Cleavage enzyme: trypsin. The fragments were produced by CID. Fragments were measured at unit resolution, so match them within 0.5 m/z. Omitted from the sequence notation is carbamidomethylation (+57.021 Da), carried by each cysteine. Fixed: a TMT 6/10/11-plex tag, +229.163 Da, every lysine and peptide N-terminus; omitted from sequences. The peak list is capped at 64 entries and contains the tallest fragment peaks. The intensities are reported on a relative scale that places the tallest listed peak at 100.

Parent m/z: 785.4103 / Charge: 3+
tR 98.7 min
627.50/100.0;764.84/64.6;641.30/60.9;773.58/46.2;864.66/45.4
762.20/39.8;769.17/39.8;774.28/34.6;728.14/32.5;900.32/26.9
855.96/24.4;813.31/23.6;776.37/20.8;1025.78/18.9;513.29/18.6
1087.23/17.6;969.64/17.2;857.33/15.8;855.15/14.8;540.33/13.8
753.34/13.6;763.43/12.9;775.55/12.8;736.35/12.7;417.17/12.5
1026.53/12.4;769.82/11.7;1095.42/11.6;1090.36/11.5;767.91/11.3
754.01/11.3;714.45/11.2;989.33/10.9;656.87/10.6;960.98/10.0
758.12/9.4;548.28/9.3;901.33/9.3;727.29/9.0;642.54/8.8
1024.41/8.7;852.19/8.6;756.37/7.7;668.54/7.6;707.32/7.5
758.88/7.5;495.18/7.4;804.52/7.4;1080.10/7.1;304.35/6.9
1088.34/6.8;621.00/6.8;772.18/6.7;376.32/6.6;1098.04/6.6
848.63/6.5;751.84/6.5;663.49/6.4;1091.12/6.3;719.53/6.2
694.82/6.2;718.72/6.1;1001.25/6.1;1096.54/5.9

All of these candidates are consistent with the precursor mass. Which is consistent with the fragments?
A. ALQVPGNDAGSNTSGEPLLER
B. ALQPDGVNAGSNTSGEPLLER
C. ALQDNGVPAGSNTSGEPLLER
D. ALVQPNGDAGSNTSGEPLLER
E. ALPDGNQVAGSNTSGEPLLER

Option D, ALVQPNGDAGSNTSGEPLLER. Matches (b and y ions) = 11 for A, 11 for B, 11 for C, 14 for D and 10 for E.

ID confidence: 99%
Peak identities:
627.50 y5
641.30 b4
864.66 b16(2+)
762.20 b14-H2O(2+)
728.14 b13(2+)
900.32 y8
813.31 y7
513.29 b3
969.64 b18(2+)
857.33 y17(2+)
417.17 y3
1095.42 b9
1090.36 b20(2+)
714.45 y14-H2O(2+)
656.87 y13-H2O(2+)
901.33 y8+i
1024.41 b8
756.37 y6
495.18 b3-H2O
751.84 y15(2+)
1096.54 b9+i